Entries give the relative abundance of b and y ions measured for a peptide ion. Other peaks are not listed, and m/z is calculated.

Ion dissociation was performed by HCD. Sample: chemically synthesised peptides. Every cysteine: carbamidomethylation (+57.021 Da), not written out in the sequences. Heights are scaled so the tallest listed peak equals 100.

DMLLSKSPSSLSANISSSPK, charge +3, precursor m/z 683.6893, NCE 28
```
147.113 27 (y1),
244.166 26 (y2),
247.075 100 (b2),
331.198 12 (y3),
360.159 78 (b3),
418.230 9 (y4),
473.243 28 (b4),
505.262 54 (y5),
560.275 13 (b5),
618.346 27 (y6),
623.821 11 (b12^2),
659.340 11 (b13^2),
716.361 18 (b14^2),
732.389 76 (y7),
775.402 16 (b7),
788.912 72 (y16^2),
803.426 66 (y8),
816.419 10 (b16^2),
845.455 79 (y17^2),
890.458 98 (y9),
901.997 63 (y18^2),
903.451 23 (b18^2),
959.487 17 (b9),
1046.519 20 (b10),
1090.574 11 (y11),
1274.659 13 (y13)
```

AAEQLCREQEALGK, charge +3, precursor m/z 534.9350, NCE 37
```
143.081 54 (b2),
147.113 26 (y1),
204.134 100 (y2),
272.124 8 (b3),
317.218 31 (y3),
388.255 20 (y4),
400.183 4 (b4),
465.754 10 (y8^2),
517.298 8 (y5),
545.769 33 (y9^2),
602.311 40 (y10^2),
645.357 3 (y6),
666.340 22 (y11^2),
730.862 24 (y12^2),
766.380 10 (y13^2),
930.500 2 (y8),
958.441 3 (b8),
1090.531 8 (y9),
1203.615 7 (y10),
1215.542 5 (b10)
```

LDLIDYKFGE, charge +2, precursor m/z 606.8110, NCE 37
```
148.060 7 (y1),
205.082 6 (y2),
229.118 100 (b2),
342.202 47 (b3),
352.150 9 (y3),
436.213 1 (y7^2),
455.286 1 (b4),
480.245 35 (y4),
570.313 1 (b5),
643.309 17 (y5),
733.377 1 (b6),
758.336 17 (y6),
871.420 5 (y7),
984.504 1 (y8),
1008.540 1 (b8),
1099.531 1 (y9)
```

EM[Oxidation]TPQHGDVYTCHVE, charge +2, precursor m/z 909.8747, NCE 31
```
247.129 21 (y2),
277.085 41 (b2),
378.133 17 (b3),
384.188 77 (y3),
544.218 25 (y4),
608.756 25 (y10^2),
645.266 43 (y5),
721.312 100 (y12^2),
771.836 61 (y13^2),
786.814 76 (b13^2),
808.329 44 (y6),
836.348 62 (b14^2),
912.352 27 (b8),
1011.420 26 (b9),
1079.446 47 (y9),
1216.505 59 (y10),
1435.562 47 (b12),
1441.616 43 (y12)
```

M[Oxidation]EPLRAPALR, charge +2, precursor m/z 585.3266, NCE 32
```
175.119 49 (y1),
277.085 8 (b2),
288.203 2 (y2),
342.219 2 (y6^2),
357.684 1 (b6^2),
359.240 1 (y3),
374.138 1 (b3),
406.210 1 (b7^2),
441.729 3 (b8^2),
447.288 100 (y8^2),
456.293 10 (y4),
498.271 1 (b9^2),
511.809 10 (y9^2),
527.330 16 (y5),
643.323 3 (b5),
714.360 3 (b6),
882.450 6 (b8),
995.534 16 (b9)
```

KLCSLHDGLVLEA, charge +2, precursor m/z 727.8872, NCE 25
```
219.098 7 (y2),
242.186 3 (b2),
332.182 15 (y3),
402.217 2 (b3),
427.713 1 (b7^2),
431.250 3 (y4),
456.224 8 (b8^2),
489.249 1 (b4),
512.766 53 (b9^2),
562.300 100 (b10^2),
602.333 3 (b5),
618.842 72 (b11^2),
683.363 99 (b12^2),
716.383 1 (y7),
739.392 5 (b6),
853.441 3 (y8),
854.419 7 (b7),
911.440 2 (b8),
1024.524 12 (b9),
1053.557 2 (y10),
1123.593 29 (b10),
1213.588 3 (y11),
1236.677 10 (b11),
1326.672 2 (y12)
```

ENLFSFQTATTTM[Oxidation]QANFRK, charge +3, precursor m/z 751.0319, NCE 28
```
147.113 6 (y1),
244.093 42 (b2),
357.177 22 (b3),
556.779 2 (y9^2),
564.325 2 (y4),
591.277 2 (b5),
607.303 3 (y10^2),
635.362 7 (y5),
642.822 9 (y11^2),
693.346 22 (y12^2),
757.375 33 (y13^2),
763.421 3 (y6),
830.909 43 (y14^2),
866.404 9 (b7),
874.425 100 (y15^2),
910.456 3 (y7),
947.959 86 (y16^2),
1004.501 24 (y17^2),
1112.552 7 (y9),
1213.599 12 (y10),
1284.636 7 (y11),
1385.684 4 (y12)
```

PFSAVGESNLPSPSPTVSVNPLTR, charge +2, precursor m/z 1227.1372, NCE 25
```
175.119 12 (y1),
245.128 3 (b2),
276.167 6 (y2),
332.160 7 (b3),
389.251 1 (y3),
403.198 18 (b4),
486.303 30 (y4),
502.266 26 (b5),
559.287 4 (b6),
600.346 21 (y5),
688.330 16 (b7),
699.415 4 (y6),
726.396 3 (y14^2),
775.362 7 (b8),
782.938 1 (y15^2),
786.447 24 (y7),
883.476 1 (y17^2),
885.515 4 (y8),
889.405 14 (b9),
947.997 1 (y18^2),
976.508 4 (y19^2),
1002.489 69 (b10),
1026.042 3 (y20^2),
1061.561 2 (y21^2),
1083.616 18 (y10),
1099.542 3 (b11),
1105.077 3 (y22^2),
1170.648 3 (y11),
1186.574 11 (b12),
1267.700 25 (y12),
1354.733 5 (y13),
1370.659 5 (b14),
1451.785 100 (y14),
1564.869 7 (y15),
1568.759 1 (b16),
1667.828 3 (b17),
1678.912 4 (y16),
1765.944 5 (y17),
1853.928 2 (b19),
1894.987 1 (y18),
1952.008 5 (y19),
1967.971 2 (b20)
```

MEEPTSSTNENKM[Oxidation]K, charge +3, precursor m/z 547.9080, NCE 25
```
147.113 1 (y1),
261.090 42 (b2),
268.647 1 (y4^2),
294.148 1 (y2),
333.168 1 (y5^2),
390.133 17 (b3),
390.189 1 (y6^2),
422.243 1 (y3),
440.713 1 (y7^2),
484.229 2 (y8^2),
487.186 1 (b4),
527.745 5 (y9^2),
536.286 1 (y4),
578.269 5 (y10^2),
588.233 1 (b5),
626.796 100 (y11^2),
665.329 1 (y5),
674.788 1 (b12^2),
675.265 1 (b6),
691.317 67 (y12^2),
755.838 42 (y13^2),
779.372 1 (y6),
880.419 1 (y7),
967.451 1 (y8),
1054.483 1 (y9),
1155.531 1 (y10),
1252.584 1 (y11)
```

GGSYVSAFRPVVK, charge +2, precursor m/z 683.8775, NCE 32
```
115.050 1 (b2),
147.113 11 (y1),
202.082 11 (b3),
246.181 9 (y2),
345.250 1 (y3),
365.146 15 (b4),
408.758 1 (y7^2),
442.302 9 (y4),
452.274 4 (y8^2),
463.230 1 (b9^2),
464.214 5 (b5),
501.808 7 (y9^2),
511.756 1 (b10^2),
551.246 1 (b6),
583.340 6 (y10^2),
598.404 7 (y5),
610.825 1 (b12^2),
622.283 1 (b7),
626.856 5 (y11^2),
655.367 2 (y12^2),
745.472 18 (y6),
816.509 23 (y7),
903.541 100 (y8),
925.453 6 (b9),
1002.609 35 (y9),
1121.574 7 (b11),
1165.673 4 (y10),
1220.642 8 (b12),
1252.705 1 (y11)
```